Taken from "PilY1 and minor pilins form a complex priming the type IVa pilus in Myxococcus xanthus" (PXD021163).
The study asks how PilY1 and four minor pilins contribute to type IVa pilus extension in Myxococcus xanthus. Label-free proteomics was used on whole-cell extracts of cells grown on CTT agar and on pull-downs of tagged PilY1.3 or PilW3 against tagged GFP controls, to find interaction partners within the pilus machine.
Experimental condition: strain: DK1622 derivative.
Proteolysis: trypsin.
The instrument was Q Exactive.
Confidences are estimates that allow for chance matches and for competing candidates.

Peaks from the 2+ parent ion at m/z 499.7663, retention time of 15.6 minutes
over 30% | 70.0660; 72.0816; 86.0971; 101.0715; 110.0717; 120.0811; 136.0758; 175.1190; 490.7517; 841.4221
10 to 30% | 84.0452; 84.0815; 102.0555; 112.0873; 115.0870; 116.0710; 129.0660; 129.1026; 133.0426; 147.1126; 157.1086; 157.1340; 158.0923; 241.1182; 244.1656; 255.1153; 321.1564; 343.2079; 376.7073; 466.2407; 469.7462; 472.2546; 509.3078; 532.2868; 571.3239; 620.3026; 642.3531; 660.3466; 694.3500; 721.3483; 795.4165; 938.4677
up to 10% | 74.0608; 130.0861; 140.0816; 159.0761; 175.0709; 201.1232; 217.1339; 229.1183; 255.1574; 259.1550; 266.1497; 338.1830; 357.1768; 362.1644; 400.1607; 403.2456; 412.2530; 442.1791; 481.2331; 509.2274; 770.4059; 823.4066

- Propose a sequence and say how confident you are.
  1) LDQAVEPAR [0.90]

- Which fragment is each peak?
  y1	175.1190
y3	343.2079
y4	472.2546
y5	571.3239
y6	642.3531
y7	770.4059
b2	229.1183
b3	357.1768
y1-H2O	157.1086
y1-NH3	158.0923
y7-H2O++	376.7073
a2	201.1232
imm P	70.0660
imm V	72.0816
imm E-H2O	84.0452
imm L/I	86.0971
imm Q	101.0715
imm E	102.0555
imm R-NH3	112.0873
Probable second peptide in the scan: RFVEQYR/2 at m/z 499.26, with y2 338.1830, b3 403.2456, y3 466.2407, b4 532.2868, b5 660.3466, y5 694.3500, b6 823.4066, y6 841.4221